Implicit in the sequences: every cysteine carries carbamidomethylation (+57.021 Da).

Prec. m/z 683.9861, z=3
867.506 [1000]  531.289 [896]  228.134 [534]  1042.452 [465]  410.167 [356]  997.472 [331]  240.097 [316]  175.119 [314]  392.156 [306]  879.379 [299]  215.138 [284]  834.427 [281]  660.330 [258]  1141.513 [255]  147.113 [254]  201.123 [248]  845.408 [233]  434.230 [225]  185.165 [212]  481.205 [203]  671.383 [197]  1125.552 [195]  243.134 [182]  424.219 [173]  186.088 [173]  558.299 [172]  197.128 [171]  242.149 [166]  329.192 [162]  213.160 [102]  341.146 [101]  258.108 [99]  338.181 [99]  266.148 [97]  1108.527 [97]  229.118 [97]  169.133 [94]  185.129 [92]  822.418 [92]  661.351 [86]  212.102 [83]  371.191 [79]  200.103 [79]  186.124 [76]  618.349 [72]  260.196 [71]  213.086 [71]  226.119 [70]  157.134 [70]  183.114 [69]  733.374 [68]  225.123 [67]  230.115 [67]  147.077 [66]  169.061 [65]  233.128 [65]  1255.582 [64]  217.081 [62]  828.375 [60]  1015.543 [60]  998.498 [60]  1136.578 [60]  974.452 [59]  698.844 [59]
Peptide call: VLETENNFEEGQEPSATR [90%]
Calculated mass: 2048.9287 Da; Error: +3.8 ppm; Cleavages seen: 7 of 17; Protein: Microtubule-actin cross-linking factor 1, isoforms 1/2/3/4 (Macf1, Q9QXZ0); Position in protein: 3911-3928; Species: Mus musculus; Order not fixed by the main ion series: V1-L2, E3-E9, G11-Q12, S15-T17
Annotation: 175.119 is y1, 434.230 is y4, 531.289 is y5, 266.148 is y5++, 660.330 is y6, 845.408 is y8, 974.452 is y9, 213.160 is b2, 329.192 is y3-H2O, 828.375 is y8-NH3, 185.165 is a2

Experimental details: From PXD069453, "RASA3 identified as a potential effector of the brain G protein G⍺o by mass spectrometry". This one is from Mus musculus. The sample: material: whole brain lysate immunoprecipitate; treatment: anti-Gαo IP, GTPγS; dose: 100 µM nucleotide; extract: gel plug in-gel tryptic digest. Digestion protease: trypsin. Data were collected with HCD fragmentation on Q Exactive Plus.